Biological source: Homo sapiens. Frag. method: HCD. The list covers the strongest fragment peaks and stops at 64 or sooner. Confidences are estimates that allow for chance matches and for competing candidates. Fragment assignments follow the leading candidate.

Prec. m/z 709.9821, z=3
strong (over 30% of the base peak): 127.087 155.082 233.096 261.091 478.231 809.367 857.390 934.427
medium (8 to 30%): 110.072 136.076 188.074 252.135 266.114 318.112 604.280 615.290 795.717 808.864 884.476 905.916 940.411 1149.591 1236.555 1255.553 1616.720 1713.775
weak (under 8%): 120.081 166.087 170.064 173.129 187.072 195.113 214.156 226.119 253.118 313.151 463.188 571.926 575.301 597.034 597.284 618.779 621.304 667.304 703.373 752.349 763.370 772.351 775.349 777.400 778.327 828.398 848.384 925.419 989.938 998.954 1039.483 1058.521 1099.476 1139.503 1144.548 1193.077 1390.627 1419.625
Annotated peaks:
mz,ion
166.087,y(1) +F
253.118,y(2) +S
478.231,y(5) +PGA
615.290,y(6) +H
752.349,y(7) +H
809.367,y(8) +G
940.411,y(9) +M
1039.483,y(10) +V
1255.553,y(12) +SE
1616.720,y(15) +PTY
808.864,y(15)^2
1713.775,y(16) +P
857.390,y(16)^2
905.916,y(17)^2 +P
604.280,y(17)^3
934.427,y(18)^2 +G
998.954,y(19)^2 +E
261.091,b(2) +ME
318.112,b(3) +G
597.284,y(6)-H2O
848.384,y(16)-H2O^2
925.419,y(18)-H2O^2
989.938,y(19)-H2O^2
233.096,a(2)
127.087,int(GP-CO)
155.082,int(GP)
187.072,int(EG)
195.113,int(PP)
226.119,int(PGA)
252.135,int(GPP)
313.151,int(PGAS)
463.188,int(MGHH)
110.072,immonium H
120.081,immonium F
136.076,immonium Y
Putative peptide: MEGPPPTYSEVMGHHPGASF
P(correct): 99%
Mods: none
Mass error: +2.6 ppm
Explained intensity: 76%
Backbone bonds with an ion: 14 of 19
Stretches of unproven order: P6-Y8, S9-E10, P16-A18